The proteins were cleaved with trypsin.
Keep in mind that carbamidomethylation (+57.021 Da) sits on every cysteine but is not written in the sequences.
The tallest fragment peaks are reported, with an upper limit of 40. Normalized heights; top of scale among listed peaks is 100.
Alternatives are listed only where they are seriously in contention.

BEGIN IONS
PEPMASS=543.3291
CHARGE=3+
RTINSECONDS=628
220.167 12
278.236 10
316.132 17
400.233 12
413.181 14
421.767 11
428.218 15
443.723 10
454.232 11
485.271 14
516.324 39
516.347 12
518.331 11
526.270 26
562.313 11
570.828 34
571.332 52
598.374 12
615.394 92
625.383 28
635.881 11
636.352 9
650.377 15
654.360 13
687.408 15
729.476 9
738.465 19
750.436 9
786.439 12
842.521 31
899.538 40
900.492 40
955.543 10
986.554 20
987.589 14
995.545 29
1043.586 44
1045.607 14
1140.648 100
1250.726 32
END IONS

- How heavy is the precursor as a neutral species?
  1626.965 Da, calculated as (m/z − 1.00728) × 3.

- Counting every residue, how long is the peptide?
  The peptide is 15 residues long.

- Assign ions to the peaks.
  516.32 [y4], 615.39 [y5], 842.52 [y7], 421.77 [y7++], 899.54 [y8], 1043.59 [y10], 1140.65 [y11], 570.83 [y11++], 786.44 [b8], 900.49 [b9], 400.23 [y3-NH3], 598.37 [y5-NH3], 485.27 [y9-NH3++], 562.31 [y11-NH3++], 1250.73 [y12-H2O], 413.18 [PGSGN internal]

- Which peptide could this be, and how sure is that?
  VFIKPGSGNIVVNKR
Match probability: 99%

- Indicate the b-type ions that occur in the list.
  b8 and b9.

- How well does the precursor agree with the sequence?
  Error in ppm: +5.2 (calculated m/z 543.3263).

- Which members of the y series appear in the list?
  y4, y5, y7, y8, y10 and y11.